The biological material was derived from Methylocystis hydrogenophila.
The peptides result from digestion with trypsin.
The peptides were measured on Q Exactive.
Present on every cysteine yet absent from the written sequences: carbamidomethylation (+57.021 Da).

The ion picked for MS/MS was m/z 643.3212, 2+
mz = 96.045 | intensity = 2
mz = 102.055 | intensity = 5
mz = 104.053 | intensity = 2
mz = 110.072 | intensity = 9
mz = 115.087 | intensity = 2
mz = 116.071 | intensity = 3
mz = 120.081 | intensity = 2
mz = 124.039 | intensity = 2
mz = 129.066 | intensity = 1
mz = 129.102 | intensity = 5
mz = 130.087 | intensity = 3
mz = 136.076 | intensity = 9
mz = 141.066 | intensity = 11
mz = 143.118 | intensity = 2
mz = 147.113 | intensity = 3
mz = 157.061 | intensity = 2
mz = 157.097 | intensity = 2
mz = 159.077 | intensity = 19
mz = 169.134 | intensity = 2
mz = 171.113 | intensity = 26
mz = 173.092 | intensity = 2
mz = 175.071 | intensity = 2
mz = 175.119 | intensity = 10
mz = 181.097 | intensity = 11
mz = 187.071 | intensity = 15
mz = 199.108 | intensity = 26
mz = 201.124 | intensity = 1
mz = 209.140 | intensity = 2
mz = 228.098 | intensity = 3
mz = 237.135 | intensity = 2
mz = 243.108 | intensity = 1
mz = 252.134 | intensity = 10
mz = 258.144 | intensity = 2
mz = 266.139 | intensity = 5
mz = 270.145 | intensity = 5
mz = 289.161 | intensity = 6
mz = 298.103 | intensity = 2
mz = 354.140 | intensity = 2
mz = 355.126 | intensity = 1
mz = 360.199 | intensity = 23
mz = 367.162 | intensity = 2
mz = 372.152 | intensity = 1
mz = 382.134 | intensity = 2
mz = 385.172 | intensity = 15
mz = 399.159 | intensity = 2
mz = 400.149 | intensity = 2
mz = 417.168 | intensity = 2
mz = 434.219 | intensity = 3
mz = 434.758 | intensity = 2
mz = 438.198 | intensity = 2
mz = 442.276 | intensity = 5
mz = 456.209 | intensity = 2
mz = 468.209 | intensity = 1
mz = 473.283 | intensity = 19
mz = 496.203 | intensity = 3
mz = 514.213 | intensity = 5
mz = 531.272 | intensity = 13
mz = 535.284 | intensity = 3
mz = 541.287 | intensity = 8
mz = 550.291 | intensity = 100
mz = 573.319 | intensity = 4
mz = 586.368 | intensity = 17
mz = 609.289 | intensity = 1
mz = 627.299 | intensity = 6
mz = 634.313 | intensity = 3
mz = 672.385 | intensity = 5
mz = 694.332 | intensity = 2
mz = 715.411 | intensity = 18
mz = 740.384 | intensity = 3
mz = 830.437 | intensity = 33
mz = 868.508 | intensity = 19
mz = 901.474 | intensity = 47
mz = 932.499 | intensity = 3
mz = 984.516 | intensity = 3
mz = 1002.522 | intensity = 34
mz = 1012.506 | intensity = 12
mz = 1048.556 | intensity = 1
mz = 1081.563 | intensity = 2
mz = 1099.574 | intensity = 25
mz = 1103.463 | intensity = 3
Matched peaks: imm E 102.055, a2 159.077, internal PT-28 171.113, internal TA 173.092, y1 175.119, internal PT-18 181.097, b2 187.071, internal PT 199.108, internal PTA-18 252.134, internal PTA 270.145, y2 289.161, y3 360.199, b4-18 367.162, b4 385.172, b5-18 438.198, b5 456.209, y4 473.283, internal PTADE 514.213, y10-18^2+ 541.287, y10^2+ 550.291, y5 586.368, internal PTADEL 627.299, precursor-18^2+ 634.313, y6 715.411, y7 830.437, y8 901.474, y9-18 984.516, y9 1002.522, y10-18 1081.563, y10 1099.574
Best match: GEPTADELIANR 99%
Elemental formula: C53H88N16O21; Monoisotopic mass: 1284.6310 Da; Share of listed intensity explained: 74%; Protein: Formaldehyde-activating enzyme (fae, A0ABX6EK34); Order not fixed by the main ion series: G1-E2